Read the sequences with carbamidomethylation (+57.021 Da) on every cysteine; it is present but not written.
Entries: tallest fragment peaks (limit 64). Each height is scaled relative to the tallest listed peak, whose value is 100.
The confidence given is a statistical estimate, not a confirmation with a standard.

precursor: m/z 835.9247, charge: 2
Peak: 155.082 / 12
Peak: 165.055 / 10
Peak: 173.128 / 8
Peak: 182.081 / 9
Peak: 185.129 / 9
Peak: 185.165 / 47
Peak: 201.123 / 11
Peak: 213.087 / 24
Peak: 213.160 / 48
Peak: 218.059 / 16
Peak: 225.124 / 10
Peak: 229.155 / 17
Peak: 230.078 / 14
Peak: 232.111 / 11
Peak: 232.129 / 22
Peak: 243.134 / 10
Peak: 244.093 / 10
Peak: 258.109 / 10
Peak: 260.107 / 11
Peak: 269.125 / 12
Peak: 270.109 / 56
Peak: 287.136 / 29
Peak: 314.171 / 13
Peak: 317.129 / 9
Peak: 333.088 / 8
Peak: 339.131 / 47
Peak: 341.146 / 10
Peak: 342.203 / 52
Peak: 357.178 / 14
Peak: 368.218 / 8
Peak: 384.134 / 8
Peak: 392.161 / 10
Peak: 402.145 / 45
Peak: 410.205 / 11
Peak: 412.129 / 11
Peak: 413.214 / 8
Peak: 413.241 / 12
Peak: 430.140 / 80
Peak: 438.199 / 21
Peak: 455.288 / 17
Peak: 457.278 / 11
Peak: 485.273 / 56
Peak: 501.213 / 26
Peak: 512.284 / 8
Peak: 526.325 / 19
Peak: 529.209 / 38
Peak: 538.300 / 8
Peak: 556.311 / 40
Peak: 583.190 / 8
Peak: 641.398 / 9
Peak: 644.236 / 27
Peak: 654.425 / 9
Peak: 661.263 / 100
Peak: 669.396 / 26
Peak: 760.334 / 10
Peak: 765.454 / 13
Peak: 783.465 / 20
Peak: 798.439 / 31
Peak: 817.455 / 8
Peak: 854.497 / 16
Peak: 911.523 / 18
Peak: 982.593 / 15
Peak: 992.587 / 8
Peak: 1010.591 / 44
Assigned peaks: 232.129 = y2+ +VN | 392.161 = y3+ +C | 661.263 = y6+ +PDG | 760.334 = y7+ +V | 213.160 = b2+ +LV | 342.203 = b3+ +E | 455.288 = b4+ +L | 526.325 = b5+ +A | 654.425 = b6+ +K | 783.465 = b7+ +E | 854.497 = b8+ +A | 911.523 = b9+ +G | 1010.591 = b10+ +V | 644.236 = y6-NH3+ | 765.454 = b7-H2O+ | 992.587 = b10-H2O+ | 185.165 = a2+ | 982.593 = a10+ | 258.109 = EAG internal | 270.109 = PDG internal | 314.171 = ELA internal | 317.129 = GCV internal | 333.088 = DGC internal | 357.178 = EAGV internal | 413.241 = VELA internal | 430.140 = PDGC internal | 529.209 = PDGCV internal
Putative peptide: LVELAKEAGVPDGCVN
Posterior probability: 0.99
Next best: none found
Backbone bonds with an ion: 11 of 15
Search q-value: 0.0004
Source protein: Probable methylmalonate-semialdehyde/malonate-semialdehyde dehydrogenase [acylating], mitochondrial (alh-8, P52713)
Protein positions: 211-226
Species: Caenorhabditis elegans

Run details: The sample was taken from Caenorhabditis elegans. Protease: chymotrypsin.